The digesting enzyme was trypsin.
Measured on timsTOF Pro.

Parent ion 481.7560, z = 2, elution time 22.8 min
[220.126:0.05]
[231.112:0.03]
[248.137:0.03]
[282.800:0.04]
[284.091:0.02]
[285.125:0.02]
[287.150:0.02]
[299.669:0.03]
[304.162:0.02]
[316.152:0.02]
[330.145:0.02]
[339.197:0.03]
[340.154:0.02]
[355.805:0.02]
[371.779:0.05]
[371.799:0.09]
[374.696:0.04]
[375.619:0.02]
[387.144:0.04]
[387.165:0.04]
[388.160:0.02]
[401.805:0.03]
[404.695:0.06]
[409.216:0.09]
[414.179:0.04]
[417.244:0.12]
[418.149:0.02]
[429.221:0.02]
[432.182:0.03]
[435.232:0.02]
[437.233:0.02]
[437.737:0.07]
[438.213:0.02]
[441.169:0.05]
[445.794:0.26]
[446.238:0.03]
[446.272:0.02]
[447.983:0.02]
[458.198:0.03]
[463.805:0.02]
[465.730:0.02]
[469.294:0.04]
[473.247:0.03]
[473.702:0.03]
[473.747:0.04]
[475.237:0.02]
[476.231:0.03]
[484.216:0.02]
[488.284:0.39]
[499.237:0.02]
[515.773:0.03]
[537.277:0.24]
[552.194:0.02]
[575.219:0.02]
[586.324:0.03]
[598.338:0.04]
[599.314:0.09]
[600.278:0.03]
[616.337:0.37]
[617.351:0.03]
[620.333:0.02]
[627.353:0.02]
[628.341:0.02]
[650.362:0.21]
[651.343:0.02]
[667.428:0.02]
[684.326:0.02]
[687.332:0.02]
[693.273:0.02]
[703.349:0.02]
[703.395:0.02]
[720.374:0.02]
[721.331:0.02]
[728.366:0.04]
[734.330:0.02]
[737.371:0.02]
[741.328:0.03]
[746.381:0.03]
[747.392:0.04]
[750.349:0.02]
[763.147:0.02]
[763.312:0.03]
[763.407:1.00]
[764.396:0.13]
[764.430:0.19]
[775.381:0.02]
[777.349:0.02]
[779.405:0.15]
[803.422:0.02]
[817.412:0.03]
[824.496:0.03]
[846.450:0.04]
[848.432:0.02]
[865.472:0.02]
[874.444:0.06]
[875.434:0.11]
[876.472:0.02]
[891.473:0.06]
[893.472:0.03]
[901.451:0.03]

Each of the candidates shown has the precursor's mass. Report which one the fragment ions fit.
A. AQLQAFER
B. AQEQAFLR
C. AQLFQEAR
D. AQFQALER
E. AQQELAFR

D. Matched b and y ions: 4 for A, 3 for B, 3 for C, 8 for D and 3 for E.

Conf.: near certain
Fragment assignments:
304.162,y2
417.244,y3
488.284,y4
616.337,y5
763.407,y6
891.473,y7
446.238,y7^2+
475.237,b4
598.338,y5-18
599.314,y5-17
299.669,y5-18^2+
746.381,y6-17
874.444,y7-17
437.233,y7-18^2+
330.145,b3-17
458.198,b4-17
473.247,precursor-17^2+